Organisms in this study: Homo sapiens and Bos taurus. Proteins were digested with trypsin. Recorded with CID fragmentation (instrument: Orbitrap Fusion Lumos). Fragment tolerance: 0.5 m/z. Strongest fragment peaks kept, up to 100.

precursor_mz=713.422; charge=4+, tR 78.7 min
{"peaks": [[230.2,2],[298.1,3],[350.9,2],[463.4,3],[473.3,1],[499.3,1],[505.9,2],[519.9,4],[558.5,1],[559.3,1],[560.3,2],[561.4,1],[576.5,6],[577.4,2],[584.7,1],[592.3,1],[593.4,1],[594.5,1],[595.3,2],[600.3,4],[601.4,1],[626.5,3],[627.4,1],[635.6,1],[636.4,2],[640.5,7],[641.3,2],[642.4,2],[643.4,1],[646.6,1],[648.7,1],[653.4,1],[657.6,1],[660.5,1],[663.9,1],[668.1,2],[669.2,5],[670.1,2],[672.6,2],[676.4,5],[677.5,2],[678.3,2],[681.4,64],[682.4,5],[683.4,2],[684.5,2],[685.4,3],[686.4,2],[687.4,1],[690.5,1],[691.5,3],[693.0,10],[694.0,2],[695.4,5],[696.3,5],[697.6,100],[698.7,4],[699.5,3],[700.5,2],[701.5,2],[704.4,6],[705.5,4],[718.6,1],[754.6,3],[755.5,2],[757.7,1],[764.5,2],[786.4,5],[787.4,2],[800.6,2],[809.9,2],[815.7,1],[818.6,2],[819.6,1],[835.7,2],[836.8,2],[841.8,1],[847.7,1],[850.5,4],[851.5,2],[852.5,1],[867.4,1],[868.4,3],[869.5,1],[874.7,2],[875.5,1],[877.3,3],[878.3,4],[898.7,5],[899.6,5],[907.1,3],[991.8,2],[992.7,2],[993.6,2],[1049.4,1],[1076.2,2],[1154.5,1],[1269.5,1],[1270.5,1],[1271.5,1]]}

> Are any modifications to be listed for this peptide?
Yes: a TMT 6/10/11-plex tag on the N-terminus, a TMT 6/10/11-plex tag on K2, oxidation on M12 and a TMT 6/10/11-plex tag on K19.

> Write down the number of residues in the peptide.
The peptide is 19 residues long.

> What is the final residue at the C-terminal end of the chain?
K (lysine).

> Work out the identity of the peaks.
{"786.4": "y12++", "850.5": "y13++ +Q", "907.1": "y14++ +L", "1076.2": "y17++ +PQL", "519.9": "b5++", "576.5": "b6++ +L", "640.5": "b7++ +Q"}

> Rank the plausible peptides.
[TMT6plex]-LK[TMT6plex]PQLLQGVYAM[Oxidation]GFNRPSK[TMT6plex] (very strong, 98%)